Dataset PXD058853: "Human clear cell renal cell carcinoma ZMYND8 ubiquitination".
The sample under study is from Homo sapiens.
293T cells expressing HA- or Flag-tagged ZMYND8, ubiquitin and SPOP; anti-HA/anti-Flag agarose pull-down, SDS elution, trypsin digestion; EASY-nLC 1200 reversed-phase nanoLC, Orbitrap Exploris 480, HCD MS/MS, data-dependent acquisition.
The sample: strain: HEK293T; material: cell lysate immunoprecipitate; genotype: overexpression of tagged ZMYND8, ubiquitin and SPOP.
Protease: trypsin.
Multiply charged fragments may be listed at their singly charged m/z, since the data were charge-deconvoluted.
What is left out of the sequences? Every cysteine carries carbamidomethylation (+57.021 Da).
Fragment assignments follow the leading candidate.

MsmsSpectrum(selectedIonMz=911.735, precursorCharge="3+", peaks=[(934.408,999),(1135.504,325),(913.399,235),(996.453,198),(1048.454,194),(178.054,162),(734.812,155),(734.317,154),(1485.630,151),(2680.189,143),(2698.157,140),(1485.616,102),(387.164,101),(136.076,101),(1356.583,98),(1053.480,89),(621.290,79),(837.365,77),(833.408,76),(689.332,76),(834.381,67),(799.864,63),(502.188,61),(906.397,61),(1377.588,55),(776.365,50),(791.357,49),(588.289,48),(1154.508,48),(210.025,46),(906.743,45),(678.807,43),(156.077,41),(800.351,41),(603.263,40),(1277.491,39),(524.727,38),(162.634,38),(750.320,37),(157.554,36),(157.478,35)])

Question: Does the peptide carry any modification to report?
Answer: Yes, namely deamidation on N12.

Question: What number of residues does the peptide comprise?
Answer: Its length is 25 residues.

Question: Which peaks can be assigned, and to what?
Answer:
ion	m/z
y5	621.290
y6	750.320
y7	837.365
y8	934.408
y9	1048.454
y9++	524.727
y10	1135.504
y12	1377.588
b5	588.289
b6	689.332
b7	776.365
b9	996.453
b10	1053.480
b11	1154.508
b13	1356.583
b13++	678.807
b14	1485.630
b15++	799.864
y5-H2O	603.263
b14-H2O++	734.317
b14-NH3++	734.812
b15-NH3++	791.357
b16-H2O++	834.381
Imm-Y	136.076

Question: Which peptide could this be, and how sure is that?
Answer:
#1 RGPNYTSGYGTN[+0.9840]SELSNPSETESER [very likely, 95%]

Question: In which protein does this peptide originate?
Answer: RNA-binding protein FXR1 (FXR1, P51114), residues 391 to 415.